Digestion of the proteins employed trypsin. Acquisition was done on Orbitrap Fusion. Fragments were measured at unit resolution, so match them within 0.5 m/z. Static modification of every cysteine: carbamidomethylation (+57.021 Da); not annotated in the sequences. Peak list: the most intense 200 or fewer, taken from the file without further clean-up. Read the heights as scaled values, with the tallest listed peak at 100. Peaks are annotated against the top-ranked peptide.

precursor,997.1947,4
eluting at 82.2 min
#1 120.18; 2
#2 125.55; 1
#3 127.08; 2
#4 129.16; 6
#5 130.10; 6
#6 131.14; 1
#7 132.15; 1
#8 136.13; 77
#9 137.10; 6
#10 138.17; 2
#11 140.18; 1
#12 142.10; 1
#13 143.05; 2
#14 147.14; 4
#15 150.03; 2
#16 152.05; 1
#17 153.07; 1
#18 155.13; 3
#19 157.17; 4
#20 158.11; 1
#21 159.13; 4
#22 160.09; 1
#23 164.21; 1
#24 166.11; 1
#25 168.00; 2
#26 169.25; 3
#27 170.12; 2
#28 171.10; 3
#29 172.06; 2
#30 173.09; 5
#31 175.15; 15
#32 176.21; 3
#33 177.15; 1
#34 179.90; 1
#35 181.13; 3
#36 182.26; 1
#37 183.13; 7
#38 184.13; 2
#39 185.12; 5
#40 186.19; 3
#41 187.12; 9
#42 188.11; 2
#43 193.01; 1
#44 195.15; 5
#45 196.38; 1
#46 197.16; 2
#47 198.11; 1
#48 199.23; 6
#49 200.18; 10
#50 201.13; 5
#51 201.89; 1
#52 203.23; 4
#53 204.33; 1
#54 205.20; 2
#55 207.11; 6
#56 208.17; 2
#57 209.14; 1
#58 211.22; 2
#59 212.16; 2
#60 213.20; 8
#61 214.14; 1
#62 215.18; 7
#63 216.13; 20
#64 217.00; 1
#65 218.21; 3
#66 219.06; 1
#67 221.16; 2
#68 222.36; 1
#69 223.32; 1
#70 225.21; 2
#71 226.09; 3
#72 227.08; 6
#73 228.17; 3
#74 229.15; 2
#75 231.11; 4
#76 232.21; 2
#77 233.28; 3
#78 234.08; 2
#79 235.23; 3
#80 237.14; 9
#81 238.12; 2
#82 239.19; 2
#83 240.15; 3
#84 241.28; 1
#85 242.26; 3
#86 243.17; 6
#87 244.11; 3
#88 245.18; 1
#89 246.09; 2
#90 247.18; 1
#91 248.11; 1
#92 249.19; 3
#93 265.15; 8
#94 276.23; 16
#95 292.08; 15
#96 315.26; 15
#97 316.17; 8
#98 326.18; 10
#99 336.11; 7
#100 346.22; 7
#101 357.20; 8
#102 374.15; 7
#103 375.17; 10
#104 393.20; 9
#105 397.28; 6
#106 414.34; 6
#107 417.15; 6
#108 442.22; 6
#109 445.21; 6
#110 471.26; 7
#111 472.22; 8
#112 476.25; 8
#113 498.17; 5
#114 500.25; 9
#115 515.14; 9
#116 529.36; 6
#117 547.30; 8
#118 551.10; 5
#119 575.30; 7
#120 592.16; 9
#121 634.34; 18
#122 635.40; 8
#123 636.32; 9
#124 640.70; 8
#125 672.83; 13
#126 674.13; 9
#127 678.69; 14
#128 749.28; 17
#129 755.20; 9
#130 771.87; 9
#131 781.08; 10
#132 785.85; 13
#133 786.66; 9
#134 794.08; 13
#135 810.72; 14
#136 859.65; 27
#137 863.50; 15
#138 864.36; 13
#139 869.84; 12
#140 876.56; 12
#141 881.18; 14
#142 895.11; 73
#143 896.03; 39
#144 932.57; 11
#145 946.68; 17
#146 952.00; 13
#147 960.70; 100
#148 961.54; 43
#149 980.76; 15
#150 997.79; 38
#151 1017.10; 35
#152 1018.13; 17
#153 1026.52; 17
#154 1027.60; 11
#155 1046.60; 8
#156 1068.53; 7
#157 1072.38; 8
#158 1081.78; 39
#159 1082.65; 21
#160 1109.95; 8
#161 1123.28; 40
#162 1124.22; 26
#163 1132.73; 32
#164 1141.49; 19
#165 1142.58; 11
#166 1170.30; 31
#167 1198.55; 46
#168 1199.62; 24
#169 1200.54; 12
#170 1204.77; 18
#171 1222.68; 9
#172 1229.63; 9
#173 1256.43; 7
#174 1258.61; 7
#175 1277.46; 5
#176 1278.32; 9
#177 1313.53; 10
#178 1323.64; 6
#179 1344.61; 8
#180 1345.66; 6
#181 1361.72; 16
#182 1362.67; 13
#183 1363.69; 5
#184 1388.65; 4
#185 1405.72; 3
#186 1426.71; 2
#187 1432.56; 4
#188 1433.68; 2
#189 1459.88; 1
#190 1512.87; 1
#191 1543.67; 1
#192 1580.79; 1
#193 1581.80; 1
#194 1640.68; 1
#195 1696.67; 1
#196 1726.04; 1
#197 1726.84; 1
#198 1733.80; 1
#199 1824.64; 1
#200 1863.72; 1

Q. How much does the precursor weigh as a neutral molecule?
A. Take the m/z, subtract 1.00728, multiply what remains by 4, and you get 3984.750 Da.

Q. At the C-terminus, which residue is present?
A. Arginine [R].

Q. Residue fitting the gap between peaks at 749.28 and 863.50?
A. Subtraction gives 114.22, which matches the residue mass of asparagine (N) (114.04).

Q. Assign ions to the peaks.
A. 960.70 b17++ | 136.13 Imm-Y | 895.11 b16++ | 1198.55 y11 | 1123.28 b20-H2O++ | 1081.78 b19++ | 1017.10 b18++ | 859.65 b15++ | 1199.62 y11 M+1 | 1141.49 y10 | 634.34 y6 | 1204.77 b21-H2O++ or b32+++ | 1026.52 y9 | 749.28 y7 | 1361.72 y12 | 276.23 y2 | 863.50 y8 | 175.15 y1 | 785.85 b14++ | 1362.67 y12 M+1 | 672.83 b12++ | 932.57 b8 | 1142.58 y10 M+1 | 1027.60 y9 M+1 | 375.17 y3 or y7++ | 781.08 y14++ | 1313.53 b23++ or y23-NH3++ | 755.20 b20+++ | 640.70 b17+++ | 476.25 y4 | 547.30 y5 | 635.40 y6 M+1 | 357.20 y3-H2O | 529.36 y5-H2O | 157.17 y1-H2O | 1432.56 y13

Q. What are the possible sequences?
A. NFRNEGVDSTHSPEFAMLETYQAYGDYNDSATVTR
ID confidence: firm, 99%

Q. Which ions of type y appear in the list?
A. y1, y2, y4, y5, y6, y7, y8, y9, y10, y11, y12, y13 and y14.

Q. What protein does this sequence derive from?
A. Lysine--tRNA ligase (lysS1, I7FU37), residues 272 to 306; the same sequence is also encoded elsewhere (other genes: 1).

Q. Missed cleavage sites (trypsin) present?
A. 1 missed, following R3.

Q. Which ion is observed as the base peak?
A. m/z 960.70 is identified as b17++, representing the first 17 residues (NFRNEGVDSTHSPEFAM), charge 2+.